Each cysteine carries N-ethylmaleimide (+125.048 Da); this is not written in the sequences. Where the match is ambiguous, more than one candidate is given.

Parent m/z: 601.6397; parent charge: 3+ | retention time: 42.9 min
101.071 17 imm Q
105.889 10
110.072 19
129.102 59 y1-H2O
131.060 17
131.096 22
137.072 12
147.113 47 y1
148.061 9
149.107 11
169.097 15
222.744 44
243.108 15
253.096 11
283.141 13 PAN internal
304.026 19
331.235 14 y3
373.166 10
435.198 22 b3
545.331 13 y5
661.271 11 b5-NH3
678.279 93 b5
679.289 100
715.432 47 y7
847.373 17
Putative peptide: RYDQDPANQGIVDALK
Reliability: strong, 90%
Lower-ranked matches: none in contention
Mods: none | Elemental formula: C77H123N23O27 | Calculated mass: 1801.8959 Da | Precursor mass error: +0.8 ppm | Explained intensity: 50% | Bond coverage: 6 of 15 | Stretches of unproven order: R1-D3, Q4-D5, P6-Q9, G10-I11, V12-D13, A14-L15

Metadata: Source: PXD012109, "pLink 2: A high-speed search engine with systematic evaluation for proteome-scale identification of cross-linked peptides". Sample from Escherichia coli. The proteins had been digested by trypsin. Spectra were acquired by HCD fragmentation; the instrument was Q Exactive.